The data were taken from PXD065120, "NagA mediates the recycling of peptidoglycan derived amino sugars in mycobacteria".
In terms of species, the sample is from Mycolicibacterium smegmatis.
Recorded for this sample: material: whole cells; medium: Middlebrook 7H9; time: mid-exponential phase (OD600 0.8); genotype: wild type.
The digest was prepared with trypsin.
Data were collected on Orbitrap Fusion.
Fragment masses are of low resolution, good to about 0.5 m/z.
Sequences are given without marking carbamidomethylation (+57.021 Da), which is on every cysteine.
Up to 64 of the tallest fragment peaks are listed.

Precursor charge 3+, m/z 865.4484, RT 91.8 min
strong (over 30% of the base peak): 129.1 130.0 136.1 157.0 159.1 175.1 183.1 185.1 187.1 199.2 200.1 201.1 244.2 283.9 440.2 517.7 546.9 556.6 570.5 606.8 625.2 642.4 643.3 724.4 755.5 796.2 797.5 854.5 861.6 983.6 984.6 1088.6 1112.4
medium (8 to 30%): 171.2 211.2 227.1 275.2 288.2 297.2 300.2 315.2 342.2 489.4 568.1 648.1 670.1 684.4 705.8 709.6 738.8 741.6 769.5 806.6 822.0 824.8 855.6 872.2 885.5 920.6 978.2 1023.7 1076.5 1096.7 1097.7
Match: LSLGHTSTEADVDTALEVLPAAVER [probable, 90%]
Formula: C111H184N30O41; Calculated mass: 2593.3235 Da; Intensity explained: 28%; Bond coverage: 7 of 24; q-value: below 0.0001; Observed mass: 2593.323 Da
Fragment ions: 175.1 (y1) | 183.1 (b2-H2O) | 201.1 (b2) | 642.4 (y6) | 643.3 (y6 iso1) | 755.5 (y7) | 797.5 (b8 or b16-H2O^2) | 806.6 (b16^2) | 854.5 (y8) | 855.6 (y8 iso1) | 920.6 (b18^2) | 983.6 (y9) | 1096.7 (y10) | 1112.4 (y21^2 or b11)